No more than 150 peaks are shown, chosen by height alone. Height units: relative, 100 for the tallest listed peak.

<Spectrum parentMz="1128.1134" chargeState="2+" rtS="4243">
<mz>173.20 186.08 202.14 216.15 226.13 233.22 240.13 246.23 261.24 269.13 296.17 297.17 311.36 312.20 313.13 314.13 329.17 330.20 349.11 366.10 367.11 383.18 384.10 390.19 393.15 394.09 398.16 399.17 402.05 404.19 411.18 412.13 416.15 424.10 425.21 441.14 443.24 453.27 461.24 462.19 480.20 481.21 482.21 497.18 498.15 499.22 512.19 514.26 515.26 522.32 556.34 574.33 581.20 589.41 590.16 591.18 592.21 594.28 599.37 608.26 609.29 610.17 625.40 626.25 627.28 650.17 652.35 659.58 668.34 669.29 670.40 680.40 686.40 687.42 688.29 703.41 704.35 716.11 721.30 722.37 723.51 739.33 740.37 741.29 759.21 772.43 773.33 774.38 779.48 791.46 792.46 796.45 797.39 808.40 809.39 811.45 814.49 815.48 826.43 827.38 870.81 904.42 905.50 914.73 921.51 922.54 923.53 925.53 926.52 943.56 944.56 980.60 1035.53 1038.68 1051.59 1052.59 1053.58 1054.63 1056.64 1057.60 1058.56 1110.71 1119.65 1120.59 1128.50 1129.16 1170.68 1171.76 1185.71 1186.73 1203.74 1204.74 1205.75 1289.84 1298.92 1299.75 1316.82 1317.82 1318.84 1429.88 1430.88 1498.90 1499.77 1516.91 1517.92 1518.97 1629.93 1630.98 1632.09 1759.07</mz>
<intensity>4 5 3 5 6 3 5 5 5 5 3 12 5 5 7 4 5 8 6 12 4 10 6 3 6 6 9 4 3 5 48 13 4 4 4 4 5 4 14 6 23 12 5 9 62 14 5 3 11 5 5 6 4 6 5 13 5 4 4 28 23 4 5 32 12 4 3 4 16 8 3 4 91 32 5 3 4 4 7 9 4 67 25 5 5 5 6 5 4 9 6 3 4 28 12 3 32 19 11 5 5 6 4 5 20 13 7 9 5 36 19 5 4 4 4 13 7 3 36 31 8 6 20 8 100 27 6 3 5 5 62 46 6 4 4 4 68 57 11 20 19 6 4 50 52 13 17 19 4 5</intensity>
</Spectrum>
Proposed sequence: (pyro)-QNANSQLSILFIEKPQGGTVK
Posterior probability: 0.90
Runners-up: none close
Mods: cyclisation to pyroglutamate on the N-terminus
Elemental formula: C100H163N27O32
Calculated mass: 2254.1957 Da
Mass error: +7.3 ppm
Intensity explained: 66%
Bonds covered: 17 of 20
Source protein: Myosin-binding protein C, slow-type (MYBPC1, Q00872)
Location: 50-70
Organism: Homo sapiens
Measured neutral mass: 2254.212 Da
Order not shown by the fragments: Q1-N2, G18-T19, V20-K21
Peaks accounted for: 226.13 (b2) | 246.23 (y2) | 269.13 (a3) | 297.17 (b3) | 330.20 (y3-NH3) | 383.18 (a4) | 393.15 (b4-H2O) | 394.09 (b4-NH3) | 404.19 (y4) | 411.18 (b4) | 412.13 (b4+i) | 443.24 (y5-H2O) | 461.24 (y5) | 480.20 (b5-H2O) | 498.15 (b5) | 499.22 (b5+i) | 589.41 (y6) | 608.26 (b6-H2O) | 626.25 (b6) | 627.28 (b6+i) | 668.34 (y7-H2O) | 686.40 (y7) | 687.42 (y7+i) | 721.30 (b7-H2O) | 722.37 (b7-NH3) | 723.51 (b7-NH3+i) | 739.33 (b7) | 740.37 (b7+i) | 796.45 (y8-H2O) | 808.40 (b8-H2O) | 814.49 (y8) | 815.48 (y8+i) | 826.43 (b8) | 827.38 (b8+i) | 921.51 (b9-H2O) | 925.53 (y9-H2O) | 943.56 (y9) | 944.56 (y9+i) | 1035.53 (b10-NH3) | 1038.68 (y10-H2O) | 1052.59 (b10) | 1053.58 (b10+i) | 1056.64 (y10) | 1057.60 (y10+i) | 1185.71 (y11-H2O) | 1203.74 (y11) | 1204.74 (y11+i) | 1299.75 (y12-NH3) | 1316.82 (y12) | 1317.82 (y12+i) | 1429.88 (y13) | 1430.88 (y13+i) | 1498.90 (y14-H2O) | 1516.91 (y14) | 1517.92 (y14+i) | 1629.93 (y15) | 1630.98 (y15+i)

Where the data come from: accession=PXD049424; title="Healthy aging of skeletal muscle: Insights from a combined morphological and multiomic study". Taxonomy: Homo sapiens. Sample conditions: material: skeletal muscle biopsy; clinical group: healthy (no neuromuscular disorder); extract: whole tissue protein lysate, tryptic digest. Digest: trypsin. The instrument in this experiment was Orbitrap Fusion Lumos; ions were fragmented by HCD. Fragment masses are of low resolution, good to about 0.5 m/z.